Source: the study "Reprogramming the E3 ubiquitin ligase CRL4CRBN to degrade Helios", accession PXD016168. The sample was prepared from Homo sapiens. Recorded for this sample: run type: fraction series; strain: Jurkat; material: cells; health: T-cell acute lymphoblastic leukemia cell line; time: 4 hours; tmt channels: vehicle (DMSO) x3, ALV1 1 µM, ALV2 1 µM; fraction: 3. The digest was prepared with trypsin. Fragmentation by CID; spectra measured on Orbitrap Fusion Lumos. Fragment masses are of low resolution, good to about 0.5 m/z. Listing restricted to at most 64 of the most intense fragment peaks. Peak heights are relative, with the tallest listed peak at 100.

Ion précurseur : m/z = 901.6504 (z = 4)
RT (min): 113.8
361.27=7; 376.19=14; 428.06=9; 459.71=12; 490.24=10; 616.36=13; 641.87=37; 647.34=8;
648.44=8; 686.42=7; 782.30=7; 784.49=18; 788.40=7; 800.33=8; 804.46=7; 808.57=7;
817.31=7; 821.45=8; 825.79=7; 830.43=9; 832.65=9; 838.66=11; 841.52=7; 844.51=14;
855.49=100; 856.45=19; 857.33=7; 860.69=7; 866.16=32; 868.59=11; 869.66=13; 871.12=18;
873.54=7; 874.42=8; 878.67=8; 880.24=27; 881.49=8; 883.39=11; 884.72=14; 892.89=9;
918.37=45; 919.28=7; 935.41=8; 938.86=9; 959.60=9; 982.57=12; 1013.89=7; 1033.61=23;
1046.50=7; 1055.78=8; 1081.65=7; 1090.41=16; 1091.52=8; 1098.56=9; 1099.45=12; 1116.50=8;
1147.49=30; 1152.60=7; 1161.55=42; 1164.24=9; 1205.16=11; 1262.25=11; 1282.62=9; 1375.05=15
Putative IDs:
#1 [+229.1629]-LWSPAAPENSPTC[+57.0215]SPESSSGGQGGDPSDEEWR (prob. 99%)
PTMs: a TMT 6/10/11-plex tag on the N-terminus and carbamidomethylation on C13; Molecular formula: C148[13C]4H224N41[15N]O58S; Calculated monoisotopic mass: 3602.5695 Da; Precursor error: +0.8 ppm; Matched intensity: 54%; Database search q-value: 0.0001; Species: Homo sapiens; Precursor neutral mass: 3602.572 Da
Fragment annotation: y2 361.27 | y7++ 459.71 | y3 490.24 | b3 616.36 | b10++ 641.87 | y15++ 782.30 | b5 784.49 | y6 821.45 | y16++ 825.79 | b6 855.49 | b6 M+1 856.45 | y17-H2O++ 881.49 | y7 918.37 | y7 M+1 919.28 | y18++ 938.86 | y19++ 982.57 | b8 1081.65 | y9 1090.41 | y9 M+1 1091.52 | y10 1147.49 | y22-H2O++ 1152.60 | y22++ 1161.55 | y23++ 1205.16 | y24++ 1262.25 | b10 1282.62 | y26++ 1375.05